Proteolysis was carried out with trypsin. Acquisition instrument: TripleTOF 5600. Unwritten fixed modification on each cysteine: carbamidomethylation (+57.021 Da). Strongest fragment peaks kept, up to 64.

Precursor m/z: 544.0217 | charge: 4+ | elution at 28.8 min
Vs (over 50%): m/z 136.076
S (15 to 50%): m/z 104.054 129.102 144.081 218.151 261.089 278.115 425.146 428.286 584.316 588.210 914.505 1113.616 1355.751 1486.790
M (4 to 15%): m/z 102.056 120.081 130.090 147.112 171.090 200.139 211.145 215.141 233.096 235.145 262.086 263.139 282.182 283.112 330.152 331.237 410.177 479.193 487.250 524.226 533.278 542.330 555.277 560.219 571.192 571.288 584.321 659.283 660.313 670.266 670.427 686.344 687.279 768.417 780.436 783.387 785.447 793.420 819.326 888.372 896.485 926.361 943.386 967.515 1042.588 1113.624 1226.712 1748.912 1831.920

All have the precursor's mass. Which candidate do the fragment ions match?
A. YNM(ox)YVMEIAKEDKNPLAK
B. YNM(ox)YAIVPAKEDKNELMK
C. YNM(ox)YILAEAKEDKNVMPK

A
Matched fragment ions of the b and y series: 19 for A, 6 for B and 6 for C.

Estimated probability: 0.99
Fragment ions: 147.112: y1, 218.151: y2, 331.237: y3, 428.286: y4, 542.330: y5, 670.427: y6, 785.447: y7, 914.505: y8, 1042.588: y9, 1113.624: y10, 1226.712: y11, 1355.751: y12, 1486.790: y13, 793.420: y14^2+, 1748.912: y15, 278.115: b2, 425.146: b3, 588.210: b4, 687.279: b5, 129.102: y1-18, 200.139: y2-18, 768.417: y7-17, 896.485: y8-18, 261.089: b2-17, 571.192: b4-17, 560.219: a4, 659.283: a5, 211.145: int(PL), 235.145: int(YV-28), 262.086: int(NM(ox)), 263.139: int(YV), 282.182: int(PLA), 410.177: int(M(ox)YV), 102.056: immonium E, 104.054: immonium M, 136.076: immonium Y